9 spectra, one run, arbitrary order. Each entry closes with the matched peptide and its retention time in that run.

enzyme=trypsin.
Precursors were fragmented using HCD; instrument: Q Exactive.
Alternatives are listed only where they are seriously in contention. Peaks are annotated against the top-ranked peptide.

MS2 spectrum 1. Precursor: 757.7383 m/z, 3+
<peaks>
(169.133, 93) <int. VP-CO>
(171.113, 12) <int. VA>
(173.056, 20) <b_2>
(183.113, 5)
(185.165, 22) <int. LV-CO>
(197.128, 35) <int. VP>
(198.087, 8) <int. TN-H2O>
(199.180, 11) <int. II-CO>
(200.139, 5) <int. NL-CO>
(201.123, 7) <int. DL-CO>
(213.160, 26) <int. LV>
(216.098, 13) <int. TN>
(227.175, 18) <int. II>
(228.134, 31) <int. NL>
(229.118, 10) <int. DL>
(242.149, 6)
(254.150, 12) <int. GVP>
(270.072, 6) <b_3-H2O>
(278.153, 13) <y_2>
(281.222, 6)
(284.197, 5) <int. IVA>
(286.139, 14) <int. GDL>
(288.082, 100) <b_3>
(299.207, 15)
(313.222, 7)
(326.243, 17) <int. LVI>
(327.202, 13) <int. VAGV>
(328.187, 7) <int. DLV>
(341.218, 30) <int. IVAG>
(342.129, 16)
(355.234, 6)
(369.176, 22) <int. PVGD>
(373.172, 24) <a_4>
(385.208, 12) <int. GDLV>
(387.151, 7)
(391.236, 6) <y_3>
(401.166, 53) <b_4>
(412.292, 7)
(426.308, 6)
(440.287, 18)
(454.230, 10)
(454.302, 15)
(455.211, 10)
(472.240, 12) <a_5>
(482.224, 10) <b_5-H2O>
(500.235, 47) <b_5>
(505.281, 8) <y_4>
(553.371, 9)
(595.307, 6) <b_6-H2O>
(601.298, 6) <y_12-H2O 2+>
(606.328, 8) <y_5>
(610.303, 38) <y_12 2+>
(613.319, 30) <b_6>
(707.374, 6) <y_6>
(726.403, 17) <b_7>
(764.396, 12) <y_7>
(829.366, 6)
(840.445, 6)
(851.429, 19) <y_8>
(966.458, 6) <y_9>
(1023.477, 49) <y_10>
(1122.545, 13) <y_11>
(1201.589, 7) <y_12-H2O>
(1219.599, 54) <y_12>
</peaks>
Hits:
1. DGDLVIIVAGVPVGDSGTTNLMK, probability 99%
Retention time: 53.9 min

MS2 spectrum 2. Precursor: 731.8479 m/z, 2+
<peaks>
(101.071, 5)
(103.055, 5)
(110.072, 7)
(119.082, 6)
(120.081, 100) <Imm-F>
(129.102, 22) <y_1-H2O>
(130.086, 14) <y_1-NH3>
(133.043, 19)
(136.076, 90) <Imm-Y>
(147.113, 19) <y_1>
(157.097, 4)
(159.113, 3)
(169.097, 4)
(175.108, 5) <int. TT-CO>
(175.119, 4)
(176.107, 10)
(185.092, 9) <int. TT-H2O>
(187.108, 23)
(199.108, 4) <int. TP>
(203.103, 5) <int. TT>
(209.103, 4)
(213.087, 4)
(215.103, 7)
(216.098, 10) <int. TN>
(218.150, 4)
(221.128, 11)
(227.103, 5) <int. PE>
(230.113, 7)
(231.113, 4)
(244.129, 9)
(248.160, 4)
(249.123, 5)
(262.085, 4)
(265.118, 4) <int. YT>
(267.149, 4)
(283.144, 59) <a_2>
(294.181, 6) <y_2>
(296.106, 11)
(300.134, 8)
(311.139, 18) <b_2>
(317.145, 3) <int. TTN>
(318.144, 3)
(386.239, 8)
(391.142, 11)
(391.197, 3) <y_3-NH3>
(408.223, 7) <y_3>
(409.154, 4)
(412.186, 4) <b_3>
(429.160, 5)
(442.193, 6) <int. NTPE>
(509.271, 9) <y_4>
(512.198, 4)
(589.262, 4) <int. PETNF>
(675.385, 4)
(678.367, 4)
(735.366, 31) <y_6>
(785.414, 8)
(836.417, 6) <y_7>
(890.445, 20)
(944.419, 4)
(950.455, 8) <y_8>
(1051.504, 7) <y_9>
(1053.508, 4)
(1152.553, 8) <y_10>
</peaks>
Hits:
1. FYTTNTPETNFK, probability 99%
Retention time: 17.1 min

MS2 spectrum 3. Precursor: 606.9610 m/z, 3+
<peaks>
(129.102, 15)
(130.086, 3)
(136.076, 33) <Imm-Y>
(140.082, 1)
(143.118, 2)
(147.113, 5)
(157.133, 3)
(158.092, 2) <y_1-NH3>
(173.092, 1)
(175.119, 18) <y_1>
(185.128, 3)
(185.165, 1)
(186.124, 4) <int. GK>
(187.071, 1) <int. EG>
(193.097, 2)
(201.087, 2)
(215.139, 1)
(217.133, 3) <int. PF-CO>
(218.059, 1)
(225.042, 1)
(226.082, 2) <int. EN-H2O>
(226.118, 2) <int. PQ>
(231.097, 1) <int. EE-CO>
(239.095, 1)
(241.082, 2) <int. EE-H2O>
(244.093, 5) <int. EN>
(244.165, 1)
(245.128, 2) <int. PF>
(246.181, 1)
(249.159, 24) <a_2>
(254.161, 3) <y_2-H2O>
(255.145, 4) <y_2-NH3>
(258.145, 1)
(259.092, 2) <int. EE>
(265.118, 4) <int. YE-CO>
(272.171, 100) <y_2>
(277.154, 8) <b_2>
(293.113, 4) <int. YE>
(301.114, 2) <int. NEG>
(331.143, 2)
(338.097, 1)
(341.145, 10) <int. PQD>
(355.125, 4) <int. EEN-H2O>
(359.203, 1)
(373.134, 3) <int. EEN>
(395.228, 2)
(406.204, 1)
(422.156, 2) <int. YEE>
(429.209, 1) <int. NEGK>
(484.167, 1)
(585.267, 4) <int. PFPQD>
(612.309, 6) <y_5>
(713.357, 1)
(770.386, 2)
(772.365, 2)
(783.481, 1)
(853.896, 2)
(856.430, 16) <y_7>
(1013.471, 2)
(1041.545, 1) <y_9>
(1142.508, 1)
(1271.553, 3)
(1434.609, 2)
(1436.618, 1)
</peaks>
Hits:
1. IYEENEGKPFPQDPR, probability 99%
Retention time: 13.4 min

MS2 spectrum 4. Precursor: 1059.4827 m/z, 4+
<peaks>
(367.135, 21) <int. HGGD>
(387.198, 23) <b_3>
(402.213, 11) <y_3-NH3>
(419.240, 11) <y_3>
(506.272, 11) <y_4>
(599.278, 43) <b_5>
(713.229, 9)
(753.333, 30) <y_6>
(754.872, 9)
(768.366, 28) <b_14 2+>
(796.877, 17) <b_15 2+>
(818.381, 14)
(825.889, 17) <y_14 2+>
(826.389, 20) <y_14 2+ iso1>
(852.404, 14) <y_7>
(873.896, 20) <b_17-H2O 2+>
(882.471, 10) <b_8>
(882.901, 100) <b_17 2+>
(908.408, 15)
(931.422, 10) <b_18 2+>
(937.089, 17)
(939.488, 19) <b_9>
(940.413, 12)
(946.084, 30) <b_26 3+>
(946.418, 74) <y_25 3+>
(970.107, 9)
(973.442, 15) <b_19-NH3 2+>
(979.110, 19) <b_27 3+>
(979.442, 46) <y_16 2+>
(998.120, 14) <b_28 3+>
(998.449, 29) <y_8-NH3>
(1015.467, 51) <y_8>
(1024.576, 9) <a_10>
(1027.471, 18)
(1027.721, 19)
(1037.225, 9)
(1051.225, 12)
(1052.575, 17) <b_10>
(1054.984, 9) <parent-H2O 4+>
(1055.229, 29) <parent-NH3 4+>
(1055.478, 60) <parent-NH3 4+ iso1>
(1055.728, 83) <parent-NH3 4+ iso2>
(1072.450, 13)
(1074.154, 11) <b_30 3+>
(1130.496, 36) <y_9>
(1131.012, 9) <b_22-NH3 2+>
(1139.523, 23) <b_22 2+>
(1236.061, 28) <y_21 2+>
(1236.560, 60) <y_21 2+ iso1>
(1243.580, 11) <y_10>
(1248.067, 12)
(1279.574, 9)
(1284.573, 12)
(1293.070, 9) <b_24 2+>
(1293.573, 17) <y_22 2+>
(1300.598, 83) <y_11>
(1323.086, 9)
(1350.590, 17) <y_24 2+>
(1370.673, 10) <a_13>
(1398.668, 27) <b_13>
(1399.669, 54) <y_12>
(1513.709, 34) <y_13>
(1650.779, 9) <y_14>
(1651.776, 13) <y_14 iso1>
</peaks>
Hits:
1. ETRPDLGLGIC(cam)GEHGGDPTSVEFC(cam)HNVGLDYVSC(cam)SPFR, probability 99%
Retention time: 36.2 min

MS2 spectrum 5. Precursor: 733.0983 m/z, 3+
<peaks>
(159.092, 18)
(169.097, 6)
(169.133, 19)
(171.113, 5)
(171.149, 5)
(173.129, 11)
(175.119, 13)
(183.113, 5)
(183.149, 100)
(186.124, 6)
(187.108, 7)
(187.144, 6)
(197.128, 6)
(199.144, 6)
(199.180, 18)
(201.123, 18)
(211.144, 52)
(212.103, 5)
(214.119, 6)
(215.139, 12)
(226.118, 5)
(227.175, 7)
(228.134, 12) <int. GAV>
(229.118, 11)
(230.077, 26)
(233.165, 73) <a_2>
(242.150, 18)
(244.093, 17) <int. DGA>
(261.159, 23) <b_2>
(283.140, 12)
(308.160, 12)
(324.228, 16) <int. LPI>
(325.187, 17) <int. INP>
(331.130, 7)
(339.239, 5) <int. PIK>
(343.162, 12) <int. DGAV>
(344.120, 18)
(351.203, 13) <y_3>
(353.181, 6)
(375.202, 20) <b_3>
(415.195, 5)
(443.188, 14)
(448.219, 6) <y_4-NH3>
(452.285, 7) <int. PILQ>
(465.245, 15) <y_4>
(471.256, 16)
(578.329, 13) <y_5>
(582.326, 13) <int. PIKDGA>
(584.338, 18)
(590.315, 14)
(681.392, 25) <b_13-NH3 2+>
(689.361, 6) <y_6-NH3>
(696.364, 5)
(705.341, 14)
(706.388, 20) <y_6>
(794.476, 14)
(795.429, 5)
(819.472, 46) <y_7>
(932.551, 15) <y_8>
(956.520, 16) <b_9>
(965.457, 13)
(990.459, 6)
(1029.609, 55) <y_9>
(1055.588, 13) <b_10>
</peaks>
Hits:
1. FINPIKDGAVLPILQINGFK, probability 99%
Retention time: 48.4 min

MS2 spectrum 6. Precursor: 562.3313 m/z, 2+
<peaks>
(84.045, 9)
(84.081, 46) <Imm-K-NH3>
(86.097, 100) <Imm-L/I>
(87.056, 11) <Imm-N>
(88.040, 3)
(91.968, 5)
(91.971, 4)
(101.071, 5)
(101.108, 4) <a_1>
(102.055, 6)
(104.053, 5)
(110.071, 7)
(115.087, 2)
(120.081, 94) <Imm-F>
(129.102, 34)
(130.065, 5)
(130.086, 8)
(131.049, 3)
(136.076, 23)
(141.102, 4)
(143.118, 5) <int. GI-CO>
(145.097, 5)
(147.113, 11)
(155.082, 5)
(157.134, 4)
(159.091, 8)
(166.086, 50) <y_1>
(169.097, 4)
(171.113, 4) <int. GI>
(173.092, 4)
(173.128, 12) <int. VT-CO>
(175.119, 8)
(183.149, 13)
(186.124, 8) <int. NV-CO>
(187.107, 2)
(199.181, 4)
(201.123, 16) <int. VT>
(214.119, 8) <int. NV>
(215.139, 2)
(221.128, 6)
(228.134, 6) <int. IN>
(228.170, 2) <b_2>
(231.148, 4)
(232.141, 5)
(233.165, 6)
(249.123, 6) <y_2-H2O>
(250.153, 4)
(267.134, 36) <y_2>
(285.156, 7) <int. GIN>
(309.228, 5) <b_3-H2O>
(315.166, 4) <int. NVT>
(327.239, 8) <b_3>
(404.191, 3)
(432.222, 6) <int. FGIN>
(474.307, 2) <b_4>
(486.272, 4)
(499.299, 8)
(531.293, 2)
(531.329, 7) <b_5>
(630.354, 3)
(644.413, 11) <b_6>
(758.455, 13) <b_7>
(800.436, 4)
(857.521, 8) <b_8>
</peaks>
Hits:
1. KVVFGINVTF, probability 99%
Retention time: 42.2 min

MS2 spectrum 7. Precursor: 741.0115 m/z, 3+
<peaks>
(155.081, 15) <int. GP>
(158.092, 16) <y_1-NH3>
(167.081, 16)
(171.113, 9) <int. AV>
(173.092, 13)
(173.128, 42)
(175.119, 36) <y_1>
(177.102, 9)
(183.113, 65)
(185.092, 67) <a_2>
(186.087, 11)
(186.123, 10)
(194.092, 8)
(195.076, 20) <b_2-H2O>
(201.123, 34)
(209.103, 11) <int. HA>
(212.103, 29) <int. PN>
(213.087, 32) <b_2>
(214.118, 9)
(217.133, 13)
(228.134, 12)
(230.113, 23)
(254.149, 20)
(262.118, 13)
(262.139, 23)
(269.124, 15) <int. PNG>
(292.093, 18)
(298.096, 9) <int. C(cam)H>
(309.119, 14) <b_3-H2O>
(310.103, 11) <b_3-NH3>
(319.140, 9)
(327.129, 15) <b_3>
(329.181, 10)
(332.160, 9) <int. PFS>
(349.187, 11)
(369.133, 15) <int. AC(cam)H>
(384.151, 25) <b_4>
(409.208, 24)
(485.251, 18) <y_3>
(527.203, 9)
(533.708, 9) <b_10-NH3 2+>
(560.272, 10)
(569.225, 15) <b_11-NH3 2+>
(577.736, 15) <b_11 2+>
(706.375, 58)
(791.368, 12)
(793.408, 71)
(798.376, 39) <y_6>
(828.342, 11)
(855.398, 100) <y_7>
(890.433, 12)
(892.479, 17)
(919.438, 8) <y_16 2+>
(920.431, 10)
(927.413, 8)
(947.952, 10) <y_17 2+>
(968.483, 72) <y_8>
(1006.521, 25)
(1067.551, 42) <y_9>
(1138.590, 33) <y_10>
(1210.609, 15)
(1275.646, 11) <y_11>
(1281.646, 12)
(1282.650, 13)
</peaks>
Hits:
1. DPNGPFSAC(cam)HAVLGPSEYFR, probability 99%
Retention time: 32.5 min

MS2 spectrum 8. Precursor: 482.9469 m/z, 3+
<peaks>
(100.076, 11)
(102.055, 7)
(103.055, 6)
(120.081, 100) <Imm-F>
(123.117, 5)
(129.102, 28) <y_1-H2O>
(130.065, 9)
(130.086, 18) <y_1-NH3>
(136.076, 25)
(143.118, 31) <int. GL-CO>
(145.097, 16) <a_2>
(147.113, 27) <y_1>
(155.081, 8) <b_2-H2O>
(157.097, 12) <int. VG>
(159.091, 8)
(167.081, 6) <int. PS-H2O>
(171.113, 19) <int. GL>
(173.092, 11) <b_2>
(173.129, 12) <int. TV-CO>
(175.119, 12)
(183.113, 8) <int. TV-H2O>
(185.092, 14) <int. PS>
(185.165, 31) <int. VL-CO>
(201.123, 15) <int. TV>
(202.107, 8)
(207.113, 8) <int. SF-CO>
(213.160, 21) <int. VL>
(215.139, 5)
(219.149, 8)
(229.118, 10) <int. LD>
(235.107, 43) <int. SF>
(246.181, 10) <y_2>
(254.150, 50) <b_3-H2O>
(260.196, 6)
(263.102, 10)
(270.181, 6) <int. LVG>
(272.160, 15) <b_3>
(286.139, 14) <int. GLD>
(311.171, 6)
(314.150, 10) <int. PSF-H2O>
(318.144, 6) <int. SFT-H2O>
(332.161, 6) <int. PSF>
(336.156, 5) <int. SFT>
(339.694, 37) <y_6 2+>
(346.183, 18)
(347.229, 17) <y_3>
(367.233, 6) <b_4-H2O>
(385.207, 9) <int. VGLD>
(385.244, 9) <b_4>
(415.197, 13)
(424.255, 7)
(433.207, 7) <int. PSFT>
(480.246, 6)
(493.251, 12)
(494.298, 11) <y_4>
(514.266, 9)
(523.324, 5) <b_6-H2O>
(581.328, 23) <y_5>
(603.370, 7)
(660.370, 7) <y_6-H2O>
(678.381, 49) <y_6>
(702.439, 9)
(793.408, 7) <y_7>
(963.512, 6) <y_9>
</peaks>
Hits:
1. ATVLVGLDPSFTVK, probability 99%
Retention time: 36.9 min

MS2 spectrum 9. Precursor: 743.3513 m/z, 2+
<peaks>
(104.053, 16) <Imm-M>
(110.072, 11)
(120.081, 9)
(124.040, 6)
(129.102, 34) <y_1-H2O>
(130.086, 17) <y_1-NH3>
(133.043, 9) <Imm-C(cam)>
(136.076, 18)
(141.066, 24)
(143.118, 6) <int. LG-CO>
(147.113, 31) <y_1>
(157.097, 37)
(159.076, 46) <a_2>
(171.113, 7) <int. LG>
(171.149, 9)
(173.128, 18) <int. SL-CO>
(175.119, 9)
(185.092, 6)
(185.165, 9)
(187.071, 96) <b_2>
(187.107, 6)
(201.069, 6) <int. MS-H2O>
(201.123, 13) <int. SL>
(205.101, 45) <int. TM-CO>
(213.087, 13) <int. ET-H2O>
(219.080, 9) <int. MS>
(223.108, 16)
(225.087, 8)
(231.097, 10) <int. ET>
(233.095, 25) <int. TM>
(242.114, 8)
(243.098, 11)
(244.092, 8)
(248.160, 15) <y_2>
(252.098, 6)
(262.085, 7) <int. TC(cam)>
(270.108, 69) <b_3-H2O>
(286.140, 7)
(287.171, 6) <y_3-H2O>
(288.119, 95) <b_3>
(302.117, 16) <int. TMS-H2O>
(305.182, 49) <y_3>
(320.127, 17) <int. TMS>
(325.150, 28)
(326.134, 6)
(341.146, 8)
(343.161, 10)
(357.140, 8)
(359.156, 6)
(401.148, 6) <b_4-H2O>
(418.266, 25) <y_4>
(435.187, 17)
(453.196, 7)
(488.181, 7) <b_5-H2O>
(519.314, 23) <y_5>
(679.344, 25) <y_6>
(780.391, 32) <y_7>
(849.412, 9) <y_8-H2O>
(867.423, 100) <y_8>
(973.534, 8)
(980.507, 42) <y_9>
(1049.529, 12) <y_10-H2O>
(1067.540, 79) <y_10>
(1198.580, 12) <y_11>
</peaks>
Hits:
1. GETMSLSTC(cam)TLGTK, probability 99%
Retention time: 18.0 min